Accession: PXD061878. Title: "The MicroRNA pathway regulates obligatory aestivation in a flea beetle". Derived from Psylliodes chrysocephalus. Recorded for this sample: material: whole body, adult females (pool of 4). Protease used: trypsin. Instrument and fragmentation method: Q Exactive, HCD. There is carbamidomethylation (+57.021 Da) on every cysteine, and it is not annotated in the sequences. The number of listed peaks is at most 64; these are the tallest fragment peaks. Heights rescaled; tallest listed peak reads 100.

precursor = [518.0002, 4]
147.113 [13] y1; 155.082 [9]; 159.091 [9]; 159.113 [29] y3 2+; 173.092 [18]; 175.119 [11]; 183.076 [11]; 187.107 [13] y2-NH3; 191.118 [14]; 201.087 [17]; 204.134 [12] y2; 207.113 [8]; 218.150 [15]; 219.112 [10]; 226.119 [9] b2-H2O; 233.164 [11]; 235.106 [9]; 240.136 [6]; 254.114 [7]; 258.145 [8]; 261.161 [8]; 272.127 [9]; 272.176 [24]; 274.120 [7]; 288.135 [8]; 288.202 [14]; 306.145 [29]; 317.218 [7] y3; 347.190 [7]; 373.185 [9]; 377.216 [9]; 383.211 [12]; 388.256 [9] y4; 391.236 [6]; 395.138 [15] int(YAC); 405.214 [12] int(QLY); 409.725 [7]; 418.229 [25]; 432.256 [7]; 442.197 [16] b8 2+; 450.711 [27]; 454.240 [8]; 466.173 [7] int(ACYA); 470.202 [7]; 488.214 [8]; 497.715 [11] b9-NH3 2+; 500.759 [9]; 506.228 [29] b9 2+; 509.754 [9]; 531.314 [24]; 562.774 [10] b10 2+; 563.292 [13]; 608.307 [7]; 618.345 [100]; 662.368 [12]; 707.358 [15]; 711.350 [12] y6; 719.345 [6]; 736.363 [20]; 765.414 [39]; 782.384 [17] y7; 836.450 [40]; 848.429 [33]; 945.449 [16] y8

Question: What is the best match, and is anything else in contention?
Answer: KDHSDVSNQLYACYAIGK (99%)
Looks chimeric with: EAAFSLAEAK [z=2] - 201.087: b2, 218.150: y2, 272.127: b3, 347.190: y3, 418.229: y4, 531.314: y5, 618.345: y6, 765.414: y7, 836.450: y8